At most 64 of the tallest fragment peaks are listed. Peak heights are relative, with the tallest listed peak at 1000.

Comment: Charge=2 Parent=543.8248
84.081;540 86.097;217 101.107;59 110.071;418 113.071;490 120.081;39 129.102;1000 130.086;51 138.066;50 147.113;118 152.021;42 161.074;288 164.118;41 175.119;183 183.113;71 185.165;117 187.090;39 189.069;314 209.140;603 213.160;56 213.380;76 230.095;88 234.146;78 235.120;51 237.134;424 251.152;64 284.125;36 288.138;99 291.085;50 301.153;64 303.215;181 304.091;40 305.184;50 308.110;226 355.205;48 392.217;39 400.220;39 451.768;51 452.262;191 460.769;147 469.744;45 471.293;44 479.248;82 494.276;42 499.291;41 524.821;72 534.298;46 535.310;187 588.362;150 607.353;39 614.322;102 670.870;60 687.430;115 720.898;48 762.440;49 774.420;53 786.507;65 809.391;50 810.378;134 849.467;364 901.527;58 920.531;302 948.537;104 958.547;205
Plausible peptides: {"KGDVVWVKR": 0.90}
PTMs: none
Chemical formula: C50H83N15O12
Calculated monoisotopic mass: 1085.6346 Da
Precursor mass error: +0.4 ppm
Share of listed intensity explained: 21%
Bond coverage: 7 of 8
Stretches of unproven order: W6-V7
Matched peaks:
K-NH3 immonium: 84.081
a1: 101.107
y1: 175.119
b3-NH3: 284.125
b3: 301.153
y2: 303.215
b4: 400.220
a5: 471.293
b5: 499.291
precursor-NH3^2: 535.310
y4: 588.362
y5: 687.430
y6: 786.507
y7: 901.527
y8: 958.547
Further peaks fit a co-eluting peptide: HVSGLISSASK, 2+, precursor 543.30. Ions: y1 147.113, y2 234.146, b2 237.134, y3 305.184, y4 392.217, y5 479.248, b5 494.276, y8 762.440, y9 849.467, y10 948.537

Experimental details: Organism(s): Maribacter sp. MAR_2009_72. Sample conditions: strain: MAR_2009_72 (DSM 29384); material: cells; medium: HaHa_100V with 0.3 g/L casamino acids; treatment: galactose; dose: 2 g/L; time: harvest at OD600 0.25. Cleaved with trypsin. The fragmentation method was HCD, and the measurements were made on Q Exactive HF.